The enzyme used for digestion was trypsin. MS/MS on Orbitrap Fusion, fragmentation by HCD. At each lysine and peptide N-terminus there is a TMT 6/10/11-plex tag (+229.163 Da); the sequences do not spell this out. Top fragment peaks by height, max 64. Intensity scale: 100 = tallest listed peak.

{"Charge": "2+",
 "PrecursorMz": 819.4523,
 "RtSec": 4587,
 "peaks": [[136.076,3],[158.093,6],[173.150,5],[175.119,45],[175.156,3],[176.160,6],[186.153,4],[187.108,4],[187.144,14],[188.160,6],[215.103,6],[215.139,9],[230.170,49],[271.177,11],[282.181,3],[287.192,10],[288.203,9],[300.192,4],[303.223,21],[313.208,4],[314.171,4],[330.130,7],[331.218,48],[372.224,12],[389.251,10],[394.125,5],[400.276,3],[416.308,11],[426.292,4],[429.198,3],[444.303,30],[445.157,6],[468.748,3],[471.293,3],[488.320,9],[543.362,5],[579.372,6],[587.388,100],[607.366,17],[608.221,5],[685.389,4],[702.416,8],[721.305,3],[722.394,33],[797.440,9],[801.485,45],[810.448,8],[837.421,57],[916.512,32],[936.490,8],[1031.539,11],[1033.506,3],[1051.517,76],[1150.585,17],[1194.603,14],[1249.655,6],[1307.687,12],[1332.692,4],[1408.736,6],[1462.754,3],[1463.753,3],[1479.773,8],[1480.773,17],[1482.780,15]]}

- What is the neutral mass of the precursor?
  The expression (m/z − 1.00728) × 2 evaluates to 1636.890 Da.

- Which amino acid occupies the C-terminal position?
  The residue is arginine (R).

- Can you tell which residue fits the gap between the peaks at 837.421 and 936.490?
  It works out to 99.069, which fits valine (V) (residue mass 99.068).

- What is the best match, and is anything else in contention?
  TLYDDVDVVTIR - 99%

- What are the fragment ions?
  136.076 immonium Y | 158.093 y1-NH3 | 175.119 y1 | 187.108 DV-CO internal | 187.144 TI-CO internal | 215.103 DV internal | 215.139 TI internal | 230.170 intact tag | 271.177 y2-NH3 | 282.181 VVT-H2O internal | 288.203 y2 | 300.192 VVT internal | 303.223 a1 | 314.171 VDV internal | 330.130 DDV internal | 331.218 b1 | 372.224 y3-NH3 | 389.251 y3 | 394.125 YDD internal | 416.308 a2 | 426.292 b2-H2O | 429.198 DVDV internal | 444.303 b2 | 445.157 DDVD internal | 471.293 y4-NH3 | 488.320 y4 | 579.372 a3 | 587.388 y5 | 607.366 b3 | 685.389 y6-NH3 | 702.416 y6 | 722.394 b4 | 801.485 y7 | 810.448 parent-H2O²⁺ | 837.421 b5 | 916.512 y8 | 936.490 b6 | 1031.539 y9 | 1033.506 b7-H2O | 1051.517 b7 | 1150.585 b8 | 1194.603 y10 | 1249.655 b9 | 1307.687 y11 | 1332.692 b10-H2O

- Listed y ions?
  y1, y2, y3, y4, y5, y6, y7, y8, y9, y10 and y11.